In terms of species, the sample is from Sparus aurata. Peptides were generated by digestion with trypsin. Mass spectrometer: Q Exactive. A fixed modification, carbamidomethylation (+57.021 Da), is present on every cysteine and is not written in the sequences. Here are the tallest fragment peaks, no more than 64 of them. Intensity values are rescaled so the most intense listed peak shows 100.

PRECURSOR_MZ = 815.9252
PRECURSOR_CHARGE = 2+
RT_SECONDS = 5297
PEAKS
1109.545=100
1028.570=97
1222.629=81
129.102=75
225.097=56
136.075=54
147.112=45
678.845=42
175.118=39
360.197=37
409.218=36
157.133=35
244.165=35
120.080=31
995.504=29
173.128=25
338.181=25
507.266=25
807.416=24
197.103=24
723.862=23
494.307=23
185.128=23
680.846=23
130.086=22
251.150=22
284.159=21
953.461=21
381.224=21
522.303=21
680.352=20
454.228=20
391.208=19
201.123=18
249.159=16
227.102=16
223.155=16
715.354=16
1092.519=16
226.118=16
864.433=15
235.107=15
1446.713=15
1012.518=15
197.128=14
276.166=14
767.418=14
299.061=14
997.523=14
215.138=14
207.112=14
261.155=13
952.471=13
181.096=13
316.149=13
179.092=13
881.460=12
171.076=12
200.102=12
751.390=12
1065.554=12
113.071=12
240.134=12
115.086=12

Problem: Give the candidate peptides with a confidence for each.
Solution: {"AISHLNNNFLFGQR": "99%"}

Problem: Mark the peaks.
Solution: imm. F at 120.080, a2 at 157.133, int(IS-CO) at 173.128, y1 at 175.118, b2 at 185.128, int(SH-CO) at 197.103, int(IS) at 201.123, int(HL-CO) at 223.155, int(SH) at 225.097, a3 at 244.165, int(HL) at 251.150, int(ISH) at 338.181, y3 at 360.197, a4 at 381.224, b4-H2O at 391.208, b4 at 409.218, a5 at 494.307, y4 at 507.266, b5 at 522.303, y11^2 at 680.352, y12-NH3^2 at 715.354, y12^2 at 723.862, y6 at 767.418, prec-NH3^2 at 807.416, b8 at 864.433, y7 at 881.460, y8 at 995.504, y9-NH3 at 1092.519, y9 at 1109.545, y10 at 1222.629, y12 at 1446.713